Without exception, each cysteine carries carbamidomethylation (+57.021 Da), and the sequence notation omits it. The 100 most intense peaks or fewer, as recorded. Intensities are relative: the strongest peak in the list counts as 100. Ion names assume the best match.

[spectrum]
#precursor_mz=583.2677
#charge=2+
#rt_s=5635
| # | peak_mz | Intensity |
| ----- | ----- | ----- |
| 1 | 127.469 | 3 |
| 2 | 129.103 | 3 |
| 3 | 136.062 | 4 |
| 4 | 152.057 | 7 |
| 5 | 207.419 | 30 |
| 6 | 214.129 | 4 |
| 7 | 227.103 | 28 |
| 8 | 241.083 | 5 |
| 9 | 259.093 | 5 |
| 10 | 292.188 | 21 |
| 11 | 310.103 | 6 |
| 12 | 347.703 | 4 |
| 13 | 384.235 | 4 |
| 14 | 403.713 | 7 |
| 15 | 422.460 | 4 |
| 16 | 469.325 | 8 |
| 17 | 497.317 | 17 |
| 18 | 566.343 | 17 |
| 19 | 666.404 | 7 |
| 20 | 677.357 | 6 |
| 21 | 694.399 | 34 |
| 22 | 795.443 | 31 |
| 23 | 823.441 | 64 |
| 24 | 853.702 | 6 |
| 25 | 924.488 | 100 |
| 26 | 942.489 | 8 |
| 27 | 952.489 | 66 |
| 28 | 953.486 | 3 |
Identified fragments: [(214.129, "b2"), (227.103, "y2-H2O"), (241.083, "int. EE-H2O"), (259.093, "int. EE"), (347.703, "b7-H3PO4²⁺"), (384.235, "b4"), (469.325, "a5"), (497.317, "b5"), (566.343, "b6-H3PO4"), (694.399, "b7-H3PO4"), (823.441, "b8-H3PO4"), (952.489, "b9-H3PO4"), (953.486, "b9-H3PO4 13C")]
Match: GRLGLS[Phospho]QEEP - 0.99
Modifications: phosphorylation on S6
Molecular formula: C45H77N14O20P
Calculated mass: 1164.5176 Da
Error: +2.8 ppm
Explained intensity: 52%
Cleavages seen: 3 of 9
Source protein: Maspardin (Spg21, Q9CQC8)
Taxon: Mus musculus

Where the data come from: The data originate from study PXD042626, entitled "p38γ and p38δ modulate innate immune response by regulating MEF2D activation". Sample: Mus musculus. Enzyme: trypsin. Data were collected on Q Exactive HF.